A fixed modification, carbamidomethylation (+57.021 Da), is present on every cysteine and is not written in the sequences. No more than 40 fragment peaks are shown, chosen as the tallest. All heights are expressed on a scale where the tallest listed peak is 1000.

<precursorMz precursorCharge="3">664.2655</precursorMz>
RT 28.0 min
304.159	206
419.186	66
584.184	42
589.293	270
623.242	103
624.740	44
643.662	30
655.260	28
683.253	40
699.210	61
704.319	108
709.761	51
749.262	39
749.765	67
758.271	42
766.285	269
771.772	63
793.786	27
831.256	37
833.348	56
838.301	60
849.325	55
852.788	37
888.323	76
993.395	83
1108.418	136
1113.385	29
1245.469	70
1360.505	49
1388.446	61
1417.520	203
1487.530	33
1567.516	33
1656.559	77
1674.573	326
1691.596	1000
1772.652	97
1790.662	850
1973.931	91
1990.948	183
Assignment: SLVCNGDHDCEDGLDER [99%]
Molecular formula: C76H119N25O34S2
Theoretical neutral mass: 1989.7793 Da
Mass error: -2.3 ppm
Bonds covered: 13 of 16
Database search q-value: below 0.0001
Observed mass: 1989.775 Da
Residues the ladder does not order: S1-L2, G13-L14, E16-R17
Peak annotations:
304.159  y(2)
419.186  y(3)
589.293  y(5)
623.242  y(10)++
704.319  y(6)
766.285  y(13)++
833.348  y(7)
993.395  y(8)
1108.418  y(9)
1245.469  y(10)
1360.505  y(11)
1417.520  y(12)
1674.573  y(14)-NH3
1691.596  y(14)
1772.652  y(15)-H2O
1790.662  y(15)

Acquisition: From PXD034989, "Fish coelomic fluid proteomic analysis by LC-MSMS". Digest: trypsin. The experiment used timsTOF Pro as its mass spectrometer.